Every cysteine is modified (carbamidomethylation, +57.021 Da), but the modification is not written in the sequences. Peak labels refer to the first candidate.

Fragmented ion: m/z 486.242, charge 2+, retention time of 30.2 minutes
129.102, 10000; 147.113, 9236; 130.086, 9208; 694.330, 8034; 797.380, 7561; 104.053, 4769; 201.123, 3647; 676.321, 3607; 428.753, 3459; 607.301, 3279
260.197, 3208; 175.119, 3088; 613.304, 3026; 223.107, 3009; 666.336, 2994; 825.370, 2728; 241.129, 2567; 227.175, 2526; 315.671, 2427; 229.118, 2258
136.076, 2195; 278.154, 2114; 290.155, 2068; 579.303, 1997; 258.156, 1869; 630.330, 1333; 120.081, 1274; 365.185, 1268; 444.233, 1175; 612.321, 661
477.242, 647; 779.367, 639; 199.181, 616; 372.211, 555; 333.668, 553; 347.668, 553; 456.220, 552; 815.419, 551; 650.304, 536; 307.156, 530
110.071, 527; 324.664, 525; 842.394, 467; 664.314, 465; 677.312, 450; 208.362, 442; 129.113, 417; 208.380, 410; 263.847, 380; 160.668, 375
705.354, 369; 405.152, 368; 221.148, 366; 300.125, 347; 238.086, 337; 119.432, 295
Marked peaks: 129.102 is y1-18; 147.113 is y1; 130.086 is y1-17; 694.330 is b5; 797.380 is a6; 104.053 is imm(M); 676.321 is b5-18; 607.301 is b4; 666.336 is a5; 825.370 is b6; 241.129 is b2-17; 136.076 is imm(Y); 278.154 is y2; 579.303 is a4; 258.156 is b2; 365.185 is y3; 444.233 is b3; 477.242 is parent-18^2; 347.668 is b5^2; 677.312 is b5-17; 129.113 is imm(R)
Peptide: TRWYSMK (99%)
Share of listed intensity explained: 65%; Taxon: Homo sapiens

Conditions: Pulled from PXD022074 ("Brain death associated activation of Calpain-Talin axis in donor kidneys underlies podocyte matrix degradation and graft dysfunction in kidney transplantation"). Organism of origin: Homo sapiens. Conditions of this sample: run type: fraction series; material: kidney cortex biopsy, pooled; fraction: gel slice 14. Cleaved with trypsin. Acquired on Q Exactive HF.